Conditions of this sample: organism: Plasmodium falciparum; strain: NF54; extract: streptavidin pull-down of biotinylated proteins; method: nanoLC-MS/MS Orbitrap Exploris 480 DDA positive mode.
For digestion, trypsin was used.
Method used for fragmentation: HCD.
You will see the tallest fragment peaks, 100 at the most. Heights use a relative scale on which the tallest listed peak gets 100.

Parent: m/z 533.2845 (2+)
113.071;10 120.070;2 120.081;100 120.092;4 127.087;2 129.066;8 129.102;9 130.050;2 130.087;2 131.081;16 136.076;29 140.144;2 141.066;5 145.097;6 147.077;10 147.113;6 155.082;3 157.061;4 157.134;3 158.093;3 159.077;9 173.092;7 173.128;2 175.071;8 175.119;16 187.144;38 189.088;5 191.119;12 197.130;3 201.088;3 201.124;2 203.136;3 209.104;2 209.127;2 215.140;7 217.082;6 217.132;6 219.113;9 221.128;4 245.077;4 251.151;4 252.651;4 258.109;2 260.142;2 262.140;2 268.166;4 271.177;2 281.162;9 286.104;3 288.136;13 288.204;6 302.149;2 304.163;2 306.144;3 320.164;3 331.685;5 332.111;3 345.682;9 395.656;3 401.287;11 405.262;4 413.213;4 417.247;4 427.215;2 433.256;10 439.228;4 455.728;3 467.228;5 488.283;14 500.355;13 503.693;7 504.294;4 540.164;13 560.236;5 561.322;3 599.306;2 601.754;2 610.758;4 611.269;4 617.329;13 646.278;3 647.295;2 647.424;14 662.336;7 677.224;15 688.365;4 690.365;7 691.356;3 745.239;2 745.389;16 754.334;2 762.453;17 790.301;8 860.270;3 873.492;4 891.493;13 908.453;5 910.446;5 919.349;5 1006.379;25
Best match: SSEDFVILR
Estimated probability: 99%
Monoisotopic mass: 1064.5502 Da | Precursor error: +4.0 ppm | Intensity explained: 30% | Bonds covered: 7 of 8
Peak identities:
175.119 y1
288.204 y2
401.287 y3
500.355 y4
647.424 y5
762.453 y6
891.493 y7
175.071 b2
158.093 y1-NH3
271.177 y2-NH3
873.492 y7-H2O
157.061 b2-H2O
286.104 b3-H2O
147.077 a2
332.111 int(SED)
120.081 immonium F